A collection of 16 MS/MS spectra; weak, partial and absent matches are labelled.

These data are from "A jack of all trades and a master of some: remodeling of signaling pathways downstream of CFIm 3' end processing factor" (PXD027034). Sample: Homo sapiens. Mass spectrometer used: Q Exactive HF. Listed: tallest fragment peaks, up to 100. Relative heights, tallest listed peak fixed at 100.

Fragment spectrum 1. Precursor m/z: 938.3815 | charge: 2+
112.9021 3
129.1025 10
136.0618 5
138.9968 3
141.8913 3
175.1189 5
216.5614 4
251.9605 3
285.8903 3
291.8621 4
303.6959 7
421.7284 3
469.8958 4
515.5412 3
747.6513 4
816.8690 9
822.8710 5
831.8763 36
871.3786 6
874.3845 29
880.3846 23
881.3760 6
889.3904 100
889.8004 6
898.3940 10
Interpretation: no reliable match

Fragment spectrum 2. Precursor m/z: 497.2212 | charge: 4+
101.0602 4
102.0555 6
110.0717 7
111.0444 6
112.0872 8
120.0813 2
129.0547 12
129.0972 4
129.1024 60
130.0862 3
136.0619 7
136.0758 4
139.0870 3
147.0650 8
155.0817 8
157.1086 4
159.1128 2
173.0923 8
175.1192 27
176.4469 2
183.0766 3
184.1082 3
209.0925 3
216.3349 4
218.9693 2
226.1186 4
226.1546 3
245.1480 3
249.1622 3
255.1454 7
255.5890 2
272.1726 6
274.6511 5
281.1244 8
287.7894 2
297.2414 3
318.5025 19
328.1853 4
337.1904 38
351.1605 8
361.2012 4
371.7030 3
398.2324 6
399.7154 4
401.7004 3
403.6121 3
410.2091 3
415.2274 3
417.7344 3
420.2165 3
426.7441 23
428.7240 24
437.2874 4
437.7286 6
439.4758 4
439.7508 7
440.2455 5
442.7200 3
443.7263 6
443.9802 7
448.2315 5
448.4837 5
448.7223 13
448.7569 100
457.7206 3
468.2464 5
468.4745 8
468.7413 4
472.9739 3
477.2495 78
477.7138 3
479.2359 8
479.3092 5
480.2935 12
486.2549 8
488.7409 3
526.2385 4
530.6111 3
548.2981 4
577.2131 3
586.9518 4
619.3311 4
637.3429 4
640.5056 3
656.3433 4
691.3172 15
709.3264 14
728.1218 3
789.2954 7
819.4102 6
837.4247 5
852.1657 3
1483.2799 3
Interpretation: not identified

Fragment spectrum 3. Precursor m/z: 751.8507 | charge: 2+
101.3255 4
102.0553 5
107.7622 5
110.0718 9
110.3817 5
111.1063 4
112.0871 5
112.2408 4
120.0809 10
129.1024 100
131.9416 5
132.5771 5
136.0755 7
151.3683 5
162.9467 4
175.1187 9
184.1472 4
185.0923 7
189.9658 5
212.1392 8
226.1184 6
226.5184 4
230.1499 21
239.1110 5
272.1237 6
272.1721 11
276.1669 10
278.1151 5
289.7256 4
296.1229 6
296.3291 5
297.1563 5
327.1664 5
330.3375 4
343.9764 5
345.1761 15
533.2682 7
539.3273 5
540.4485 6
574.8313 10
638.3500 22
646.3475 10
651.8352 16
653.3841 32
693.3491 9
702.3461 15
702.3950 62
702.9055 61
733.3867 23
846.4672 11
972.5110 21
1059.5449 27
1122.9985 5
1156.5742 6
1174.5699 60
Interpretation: no peptide assigned

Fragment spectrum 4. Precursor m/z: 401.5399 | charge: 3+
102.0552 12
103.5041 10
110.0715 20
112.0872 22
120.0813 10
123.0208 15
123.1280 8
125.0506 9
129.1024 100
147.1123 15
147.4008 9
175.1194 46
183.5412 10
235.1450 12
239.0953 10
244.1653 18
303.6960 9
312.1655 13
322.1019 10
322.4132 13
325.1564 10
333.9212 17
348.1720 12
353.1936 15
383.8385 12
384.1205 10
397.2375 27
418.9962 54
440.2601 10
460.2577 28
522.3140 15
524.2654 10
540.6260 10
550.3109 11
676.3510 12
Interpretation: unidentified

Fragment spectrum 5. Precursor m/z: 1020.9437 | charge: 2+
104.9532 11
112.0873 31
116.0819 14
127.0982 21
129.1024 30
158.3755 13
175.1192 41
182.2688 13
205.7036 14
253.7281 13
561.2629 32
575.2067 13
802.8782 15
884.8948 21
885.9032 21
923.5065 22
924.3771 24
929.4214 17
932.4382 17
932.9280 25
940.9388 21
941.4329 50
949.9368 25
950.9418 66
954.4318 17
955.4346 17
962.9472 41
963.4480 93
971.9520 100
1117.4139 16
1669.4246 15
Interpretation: unknown

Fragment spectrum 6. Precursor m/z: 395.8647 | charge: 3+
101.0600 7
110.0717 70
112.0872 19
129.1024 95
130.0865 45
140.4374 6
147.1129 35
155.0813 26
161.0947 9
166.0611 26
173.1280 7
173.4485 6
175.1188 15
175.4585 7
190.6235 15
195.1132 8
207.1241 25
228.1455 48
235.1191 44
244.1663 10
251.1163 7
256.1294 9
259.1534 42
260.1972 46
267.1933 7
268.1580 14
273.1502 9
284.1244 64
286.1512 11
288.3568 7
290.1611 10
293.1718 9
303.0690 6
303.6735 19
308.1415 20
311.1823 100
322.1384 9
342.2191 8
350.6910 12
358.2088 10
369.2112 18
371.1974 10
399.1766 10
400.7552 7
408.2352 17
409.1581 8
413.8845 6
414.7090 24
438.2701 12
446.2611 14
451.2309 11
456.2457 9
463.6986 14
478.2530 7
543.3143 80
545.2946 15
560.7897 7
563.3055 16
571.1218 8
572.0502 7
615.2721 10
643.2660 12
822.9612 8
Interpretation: RAT[+79.9663]PHPGELK
Est. probability: 99%
Error: +1.6 ppm
Ions assigned: H immonium 110.0717; R-NH3 immonium 112.0872; y1-H2O+ 129.1024; y1-NH3+ 130.0865; y1+ 147.1129; internal PG 155.0813; internal PH-CO 207.1241; b2+ 228.1455; internal PH 235.1191; y2+ 260.1972; b5-H3PO4++ 273.1502; internal PGE 284.1244; b3-H3PO4+ 311.1823; b5++ 322.1384; b7++ 399.1766; b4-H3PO4+ 408.2352; b3+ 409.1581; b8-H3PO4++ 414.7090; y4+ 446.2611; b8++ 463.6986; y5+ 543.3143; b5-H3PO4+ 545.2946; a5+ 615.2721; b5+ 643.2660

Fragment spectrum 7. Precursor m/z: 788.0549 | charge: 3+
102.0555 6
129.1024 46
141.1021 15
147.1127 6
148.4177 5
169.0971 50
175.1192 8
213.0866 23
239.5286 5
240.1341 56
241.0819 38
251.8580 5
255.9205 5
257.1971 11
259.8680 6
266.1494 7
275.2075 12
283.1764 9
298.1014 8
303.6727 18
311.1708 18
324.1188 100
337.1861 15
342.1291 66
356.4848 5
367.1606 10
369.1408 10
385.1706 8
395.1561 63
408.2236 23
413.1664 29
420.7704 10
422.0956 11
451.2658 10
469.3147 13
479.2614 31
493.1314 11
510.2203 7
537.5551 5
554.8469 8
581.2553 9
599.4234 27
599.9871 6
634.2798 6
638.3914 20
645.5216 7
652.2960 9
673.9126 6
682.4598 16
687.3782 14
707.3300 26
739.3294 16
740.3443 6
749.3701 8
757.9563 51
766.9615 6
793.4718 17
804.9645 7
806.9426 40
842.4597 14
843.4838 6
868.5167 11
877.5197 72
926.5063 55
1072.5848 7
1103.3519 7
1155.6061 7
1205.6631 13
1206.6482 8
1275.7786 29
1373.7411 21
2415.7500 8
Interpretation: [+42.0106]-S[+79.9663]ETAPAAPAAPAPAEKT[+79.9663]PVKKK
Est. probability: 90%
Not ruled out: [+42.0106]-SET[+79.9663]APAAPAAPAPAEKT[+79.9663]PVKKK (prob. 10%)
Error: +2.0 ppm
Ions assigned (top candidate): E immonium 102.0555; y1-H2O+ 129.1024; internal AP-CO 141.1021; y1+ 147.1127; internal AP 169.0971; internal APA 240.1341; b2-H3PO4+ 241.0819; y2-H2O+ 257.1971; internal PAP 266.1494; y2+ 275.2075; internal APAA 311.1708; internal PAAP 337.1861; b3-H3PO4+ 342.1291; internal PAAPA 408.2236; b4-H3PO4+ 413.1664; b3-H2O+ 422.0956; internal PAAPAA 479.2614; b4-H2O+ 493.1314; b5-H3PO4+ 510.2203; b6-H3PO4+ 581.2553; y5+ 599.4234; y12-H3PO4++ 638.3914; b7-H3PO4+ 652.2960; y13-H3PO4++ 673.9126; y6-H3PO4+ 682.4598; y12++ 687.3782; y15-H3PO4++ 757.9563; y16-H3PO4++ 793.4718; y15++ 806.9426; y16++ 842.4597; y18-H3PO4++ 877.5197; y18++ 926.5063; y10+ 1205.6631; y10+ 13C 1206.6482; y12-H3PO4+ 1275.7786; y12+ 1373.7411

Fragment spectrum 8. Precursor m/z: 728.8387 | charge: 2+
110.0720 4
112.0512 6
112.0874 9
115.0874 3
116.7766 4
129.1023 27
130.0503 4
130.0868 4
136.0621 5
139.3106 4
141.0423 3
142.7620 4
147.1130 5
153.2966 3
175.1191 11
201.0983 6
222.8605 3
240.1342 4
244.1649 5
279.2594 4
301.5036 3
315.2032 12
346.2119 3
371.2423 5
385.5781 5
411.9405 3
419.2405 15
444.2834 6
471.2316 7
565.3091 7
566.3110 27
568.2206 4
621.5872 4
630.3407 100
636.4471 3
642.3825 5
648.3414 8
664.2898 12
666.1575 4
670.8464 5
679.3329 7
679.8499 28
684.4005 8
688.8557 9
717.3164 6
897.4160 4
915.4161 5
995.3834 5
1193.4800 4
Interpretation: no confident match

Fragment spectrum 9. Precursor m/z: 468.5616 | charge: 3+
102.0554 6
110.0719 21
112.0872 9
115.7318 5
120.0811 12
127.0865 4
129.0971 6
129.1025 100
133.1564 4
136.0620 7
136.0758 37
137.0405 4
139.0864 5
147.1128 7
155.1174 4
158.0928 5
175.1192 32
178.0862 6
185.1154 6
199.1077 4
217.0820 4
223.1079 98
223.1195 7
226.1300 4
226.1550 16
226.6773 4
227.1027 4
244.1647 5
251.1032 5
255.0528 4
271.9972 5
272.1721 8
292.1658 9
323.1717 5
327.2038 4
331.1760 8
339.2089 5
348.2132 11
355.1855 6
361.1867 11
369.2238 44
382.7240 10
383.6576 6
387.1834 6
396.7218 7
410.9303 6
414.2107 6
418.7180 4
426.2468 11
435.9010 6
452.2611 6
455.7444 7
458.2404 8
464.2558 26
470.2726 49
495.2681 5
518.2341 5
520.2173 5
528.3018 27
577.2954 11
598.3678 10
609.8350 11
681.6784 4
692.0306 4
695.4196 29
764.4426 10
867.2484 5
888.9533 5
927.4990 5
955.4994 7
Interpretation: SYKYS[+79.9663]PKTPPR
Est. probability: 99%
Error: -1.2 ppm
Ions assigned: R-NH3 immonium 112.0872; Y immonium 136.0758; y1-NH3+ 158.0928; y1+ 175.1192; y3++ 185.1154; internal TP 199.1077; a2+ 223.1079; internal PK 226.1550; b2+ 251.1032; y2+ 272.1721; internal YK 292.1658; internal PKT 327.2038; y6-H2O++ 339.2089; y6++ 348.2132; b3-H2O+ 361.1867; y3+ 369.2238; y7-H3PO4++ 382.7240; b7-H3PO4++ 418.7180; parent-H3PO4+++ 435.9010; y4-H2O+ 452.2611; y8-H3PO4++ 464.2558; y4+ 470.2726; b8++ 518.2341; y9-H3PO4++ 528.3018; y9++ 577.2954; y5+ 598.3678; y10-H3PO4++ 609.8350; y6+ 695.4196; y7-H3PO4+ 764.4426; y8-H3PO4+ 927.4990

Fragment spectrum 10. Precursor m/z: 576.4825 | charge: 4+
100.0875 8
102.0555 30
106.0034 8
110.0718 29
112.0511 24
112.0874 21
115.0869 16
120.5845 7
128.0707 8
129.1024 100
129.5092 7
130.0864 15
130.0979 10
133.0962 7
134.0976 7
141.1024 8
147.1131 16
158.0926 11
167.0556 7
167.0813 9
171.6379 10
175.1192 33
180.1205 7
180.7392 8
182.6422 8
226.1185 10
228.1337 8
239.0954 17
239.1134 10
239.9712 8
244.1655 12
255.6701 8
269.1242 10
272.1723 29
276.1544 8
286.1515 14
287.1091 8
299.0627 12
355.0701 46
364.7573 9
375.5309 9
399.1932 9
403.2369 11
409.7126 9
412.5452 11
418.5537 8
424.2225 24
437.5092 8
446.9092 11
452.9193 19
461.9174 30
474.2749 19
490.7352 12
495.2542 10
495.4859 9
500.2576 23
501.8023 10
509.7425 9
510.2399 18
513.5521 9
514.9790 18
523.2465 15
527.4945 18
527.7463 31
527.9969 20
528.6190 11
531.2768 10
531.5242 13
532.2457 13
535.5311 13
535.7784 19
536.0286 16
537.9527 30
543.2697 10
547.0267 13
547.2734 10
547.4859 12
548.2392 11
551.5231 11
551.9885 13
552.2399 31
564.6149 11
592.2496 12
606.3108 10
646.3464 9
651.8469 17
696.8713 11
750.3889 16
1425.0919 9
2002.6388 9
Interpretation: unassigned

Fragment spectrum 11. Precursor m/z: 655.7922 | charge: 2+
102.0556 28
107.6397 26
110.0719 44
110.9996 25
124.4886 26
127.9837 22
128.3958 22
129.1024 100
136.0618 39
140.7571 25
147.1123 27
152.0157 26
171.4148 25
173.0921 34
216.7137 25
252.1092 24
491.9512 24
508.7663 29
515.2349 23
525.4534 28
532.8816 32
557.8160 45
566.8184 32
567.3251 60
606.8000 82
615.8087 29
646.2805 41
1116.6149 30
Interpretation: no confident match

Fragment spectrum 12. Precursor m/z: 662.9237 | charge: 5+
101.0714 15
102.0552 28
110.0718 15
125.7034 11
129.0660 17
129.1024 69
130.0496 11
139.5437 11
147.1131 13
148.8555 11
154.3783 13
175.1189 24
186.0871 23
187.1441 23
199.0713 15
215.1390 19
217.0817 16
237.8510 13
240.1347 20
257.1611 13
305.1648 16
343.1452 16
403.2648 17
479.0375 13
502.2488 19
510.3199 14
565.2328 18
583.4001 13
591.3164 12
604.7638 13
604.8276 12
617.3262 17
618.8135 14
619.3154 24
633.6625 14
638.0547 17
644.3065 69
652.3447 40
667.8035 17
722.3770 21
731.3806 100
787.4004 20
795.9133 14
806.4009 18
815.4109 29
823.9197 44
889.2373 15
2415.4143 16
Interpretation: unassigned

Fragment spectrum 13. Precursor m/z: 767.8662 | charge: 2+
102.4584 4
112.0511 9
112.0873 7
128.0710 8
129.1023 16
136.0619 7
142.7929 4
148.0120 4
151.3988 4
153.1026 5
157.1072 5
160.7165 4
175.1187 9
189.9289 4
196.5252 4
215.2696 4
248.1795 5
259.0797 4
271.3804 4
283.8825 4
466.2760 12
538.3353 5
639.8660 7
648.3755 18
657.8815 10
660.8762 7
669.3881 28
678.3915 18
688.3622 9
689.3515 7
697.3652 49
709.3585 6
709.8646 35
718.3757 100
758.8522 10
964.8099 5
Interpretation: unassigned

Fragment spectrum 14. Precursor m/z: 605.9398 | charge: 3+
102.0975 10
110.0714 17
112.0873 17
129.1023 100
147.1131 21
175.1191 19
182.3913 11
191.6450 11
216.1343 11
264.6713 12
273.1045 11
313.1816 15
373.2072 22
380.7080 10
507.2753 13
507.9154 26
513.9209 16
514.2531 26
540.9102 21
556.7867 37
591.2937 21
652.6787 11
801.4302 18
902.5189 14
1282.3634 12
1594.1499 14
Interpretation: no peptide assigned

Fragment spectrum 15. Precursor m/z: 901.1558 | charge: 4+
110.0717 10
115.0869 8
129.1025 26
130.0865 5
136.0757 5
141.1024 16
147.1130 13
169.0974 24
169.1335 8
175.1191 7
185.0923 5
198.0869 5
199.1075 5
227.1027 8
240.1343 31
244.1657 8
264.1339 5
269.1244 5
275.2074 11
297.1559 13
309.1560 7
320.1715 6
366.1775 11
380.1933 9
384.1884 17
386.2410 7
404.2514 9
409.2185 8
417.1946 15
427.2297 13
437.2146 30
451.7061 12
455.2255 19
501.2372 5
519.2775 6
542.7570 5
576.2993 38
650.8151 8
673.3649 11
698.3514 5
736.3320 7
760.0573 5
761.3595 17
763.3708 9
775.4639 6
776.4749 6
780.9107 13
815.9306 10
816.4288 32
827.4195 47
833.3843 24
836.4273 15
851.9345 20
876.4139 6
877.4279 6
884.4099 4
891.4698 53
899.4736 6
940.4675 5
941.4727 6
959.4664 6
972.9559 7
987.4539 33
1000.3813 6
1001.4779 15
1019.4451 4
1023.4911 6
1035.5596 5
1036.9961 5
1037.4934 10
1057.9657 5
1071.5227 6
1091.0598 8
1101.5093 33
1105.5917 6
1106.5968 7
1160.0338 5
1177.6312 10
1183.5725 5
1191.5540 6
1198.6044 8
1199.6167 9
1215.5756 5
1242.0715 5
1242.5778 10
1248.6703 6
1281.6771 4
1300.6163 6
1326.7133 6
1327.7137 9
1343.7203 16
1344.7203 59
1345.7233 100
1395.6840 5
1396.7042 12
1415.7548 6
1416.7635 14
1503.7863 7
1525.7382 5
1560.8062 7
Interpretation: not identified

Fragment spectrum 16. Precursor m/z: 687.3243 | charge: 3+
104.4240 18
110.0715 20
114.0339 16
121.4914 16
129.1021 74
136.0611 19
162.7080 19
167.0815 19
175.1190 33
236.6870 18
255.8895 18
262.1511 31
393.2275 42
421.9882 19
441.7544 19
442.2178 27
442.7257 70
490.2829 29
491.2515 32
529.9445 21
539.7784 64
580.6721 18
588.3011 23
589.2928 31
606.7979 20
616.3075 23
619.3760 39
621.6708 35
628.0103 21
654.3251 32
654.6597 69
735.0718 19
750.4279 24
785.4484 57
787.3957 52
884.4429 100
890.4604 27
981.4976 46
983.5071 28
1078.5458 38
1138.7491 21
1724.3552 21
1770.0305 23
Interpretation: unidentified